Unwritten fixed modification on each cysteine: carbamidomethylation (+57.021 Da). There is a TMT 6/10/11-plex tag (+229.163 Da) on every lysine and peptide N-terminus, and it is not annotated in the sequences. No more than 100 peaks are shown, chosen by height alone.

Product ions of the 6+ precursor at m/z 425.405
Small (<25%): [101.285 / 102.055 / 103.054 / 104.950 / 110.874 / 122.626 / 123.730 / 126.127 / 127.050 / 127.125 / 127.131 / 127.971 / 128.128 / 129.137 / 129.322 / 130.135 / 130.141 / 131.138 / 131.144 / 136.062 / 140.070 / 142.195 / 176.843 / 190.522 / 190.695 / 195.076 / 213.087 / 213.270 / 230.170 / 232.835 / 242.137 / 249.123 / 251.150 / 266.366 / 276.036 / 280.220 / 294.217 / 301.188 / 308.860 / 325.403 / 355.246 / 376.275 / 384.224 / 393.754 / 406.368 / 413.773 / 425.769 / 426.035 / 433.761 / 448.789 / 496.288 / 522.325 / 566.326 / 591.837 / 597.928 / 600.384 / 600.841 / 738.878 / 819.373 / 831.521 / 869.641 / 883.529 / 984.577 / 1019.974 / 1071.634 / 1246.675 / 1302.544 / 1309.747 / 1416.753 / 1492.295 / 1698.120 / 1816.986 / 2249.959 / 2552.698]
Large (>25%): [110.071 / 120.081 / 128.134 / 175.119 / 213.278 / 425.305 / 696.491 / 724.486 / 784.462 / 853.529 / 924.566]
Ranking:
1) KHEAFETDFTVHKDR [99%]
Mods: only the fixed ones | Formula: C106[13C]12H182N27[15N]3O32 | Monoisotopic mass: 2546.3850 Da | Matched intensity: 66% | Cleavages seen: 12 of 14 | Protein: Spectrin alpha chain, non-erythrocytic 1 (SPTAN1, Q13813) | Location: 1911-1925 | Species: Homo sapiens | Precursor neutral mass: 2546.386 Da | Stretches of unproven order: H12-D14
Identified fragments: 102.055 [imm(E)]; 110.071 [imm(H)]; 120.081 [imm(F)]; 126.127 [reporter ion]; 127.125 [reporter ion]; 127.131 [reporter ion]; 128.128 [reporter ion]; 128.134 [reporter ion]; 129.137 [reporter ion]; 130.135 [reporter ion]; 130.141 [reporter ion]; 131.138 [reporter ion]; 131.144 [reporter ion]; 175.119 [y1]; 230.170 [whole tag]; 249.123 [int FT]; 294.217 [b1^2]; 308.860 [b4^3]; 384.224 [y4-17^2]; 566.326 [y7^2]; 591.837 [b6-18^2]; 600.841 [b6^2]; 696.491 [a2]; 724.486 [b2]; 738.878 [y10^2]; 784.462 [y4]; 853.529 [b3]; 883.529 [y5]; 924.566 [b4]; 984.577 [y6]; 1071.634 [b5]; 1246.675 [y8]; 1416.753 [b8]

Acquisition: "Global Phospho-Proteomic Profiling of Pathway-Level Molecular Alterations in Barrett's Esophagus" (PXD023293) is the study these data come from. The biological material was derived from Homo sapiens. The sample: material: esophageal biopsy; multiplexed: Barrett's esophagus, paired adjacent normal and non-Barrett's control biopsies. Digestion: trypsin. MS/MS acquired on Q Exactive HF-X. Note that fragments of known charge are reported as if singly charged.